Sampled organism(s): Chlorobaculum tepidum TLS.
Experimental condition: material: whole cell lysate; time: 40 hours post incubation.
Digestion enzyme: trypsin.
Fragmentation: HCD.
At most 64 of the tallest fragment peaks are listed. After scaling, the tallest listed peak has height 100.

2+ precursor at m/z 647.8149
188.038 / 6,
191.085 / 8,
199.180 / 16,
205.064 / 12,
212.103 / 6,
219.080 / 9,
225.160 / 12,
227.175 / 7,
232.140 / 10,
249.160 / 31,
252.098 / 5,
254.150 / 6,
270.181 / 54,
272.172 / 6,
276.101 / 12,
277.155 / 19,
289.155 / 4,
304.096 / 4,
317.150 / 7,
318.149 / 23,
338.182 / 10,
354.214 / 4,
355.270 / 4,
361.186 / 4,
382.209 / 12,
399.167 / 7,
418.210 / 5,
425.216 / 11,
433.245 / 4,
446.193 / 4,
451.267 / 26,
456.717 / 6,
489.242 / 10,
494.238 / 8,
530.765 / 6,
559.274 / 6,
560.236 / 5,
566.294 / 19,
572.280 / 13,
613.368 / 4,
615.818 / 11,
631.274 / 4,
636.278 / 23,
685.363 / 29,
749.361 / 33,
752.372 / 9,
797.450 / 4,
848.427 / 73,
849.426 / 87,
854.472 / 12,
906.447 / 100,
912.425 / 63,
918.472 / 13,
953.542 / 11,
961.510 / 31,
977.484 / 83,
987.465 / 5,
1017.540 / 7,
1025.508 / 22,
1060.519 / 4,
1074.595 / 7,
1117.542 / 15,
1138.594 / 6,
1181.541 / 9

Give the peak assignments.
338.182: y2 +YR
451.267: y3 +L
566.294: y4 +D
752.372: y5 +W
849.426: y6 +P
425.216: y6++
906.447: y7 +G
977.484: y8 +A
489.242: y8++
1181.541: y10 +GM[Oxidation]
318.149: b3 +LGM[Oxidation]
1060.519: y9-CH4SO
1117.542: y10-CH4SO
254.150: b3-CH4SO
382.209: b5-CH4SO
615.818: prec-CH4SO++
276.101: internal GM[Oxidation]A
399.167: internal PWD

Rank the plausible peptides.
1. LGM[Oxidation]AGPWDLYR: 99%
Further peaks fit a co-eluting peptide: GVLIYLM[Oxidation]QEGR, charge 2, m/z 647.85; its peaks: y2 232.140, b3 270.181, y3 361.186, y5 636.278, y6 749.361, y7 912.425, y8 1025.508, y9 1138.594